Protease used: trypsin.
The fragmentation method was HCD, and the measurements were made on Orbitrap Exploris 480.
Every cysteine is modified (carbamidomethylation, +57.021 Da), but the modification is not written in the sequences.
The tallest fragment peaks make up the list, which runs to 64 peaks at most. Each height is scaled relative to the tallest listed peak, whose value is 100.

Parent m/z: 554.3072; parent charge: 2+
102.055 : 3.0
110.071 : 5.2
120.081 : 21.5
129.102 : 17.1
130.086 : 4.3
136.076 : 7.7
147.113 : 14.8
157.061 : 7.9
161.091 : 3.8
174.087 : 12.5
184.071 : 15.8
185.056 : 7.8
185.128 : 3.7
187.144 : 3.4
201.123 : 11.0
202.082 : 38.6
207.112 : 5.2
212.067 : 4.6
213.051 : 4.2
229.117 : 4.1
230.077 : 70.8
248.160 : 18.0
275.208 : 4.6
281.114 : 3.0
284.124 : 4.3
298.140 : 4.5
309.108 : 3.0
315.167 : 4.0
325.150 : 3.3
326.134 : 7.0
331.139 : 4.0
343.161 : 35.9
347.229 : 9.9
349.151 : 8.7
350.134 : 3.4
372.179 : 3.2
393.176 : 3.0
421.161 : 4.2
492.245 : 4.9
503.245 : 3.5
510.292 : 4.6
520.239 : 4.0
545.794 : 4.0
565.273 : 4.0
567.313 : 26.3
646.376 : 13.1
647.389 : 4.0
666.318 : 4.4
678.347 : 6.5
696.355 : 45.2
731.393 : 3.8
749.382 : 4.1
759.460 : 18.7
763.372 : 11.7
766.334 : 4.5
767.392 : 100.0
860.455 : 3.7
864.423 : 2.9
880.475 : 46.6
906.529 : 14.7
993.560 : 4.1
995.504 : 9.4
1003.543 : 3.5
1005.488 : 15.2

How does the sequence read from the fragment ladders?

The precursor's neutral mass is 1106.600 Da, given m/z 554.3072 and charge 2+.

y ladder (C-terminus first), start = water + proton (19.018):
y1 147.113: +128.095 = K
y2 275.208: +128.095 = K
y? 646.376: +371.168 = a gap that this step does not resolve
y? 759.460: +113.084 = L/I
y? 906.529: +147.069 = F
y? 993.560: +87.031 = S
End of the y ladder to MH+: 114.05 = N

We read the b series from the N-terminus, starting from a proton (1.007):
b2 202.082: +201.075 = a gap that fits N + S (order open)
b3 349.151: +147.069 = F

Combined: NSFL[371.168]KK. These steps give only the mass of each gap. Read L as L or I.

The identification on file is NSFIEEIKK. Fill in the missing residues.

EEI accounts for the 371.168 gap (calc. 371.169).
Peptide mass: 1106.597 Da (calculated).

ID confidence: very strong
Assigned peaks: 147.113 = y1 | 275.208 = y2 | 646.376 = y5 | 759.460 = y6 | 906.529 = y7 | 993.560 = y8 | 202.082 = b2 | 349.151 = b3 | 129.102 = y1-H2O | 130.086 = y1-NH3 | 184.071 = b2-H2O | 185.056 = b2-NH3 | 331.139 = b3-H2O | 174.087 = a2 | 545.794 = precursor-NH3++ | 372.179 = internal-IEE | 102.055 = E immonium | 120.081 = F immonium
Probable second peptide in the scan: NDLAEGYVTK [z=2] - 230.077 = b2 | 248.160 = y2 | 343.161 = b3 | 347.229 = y3 | 510.292 = y4 | 567.313 = y5 | 696.355 = y6 | 767.392 = y7 | 880.475 = y8 | 995.504 = y9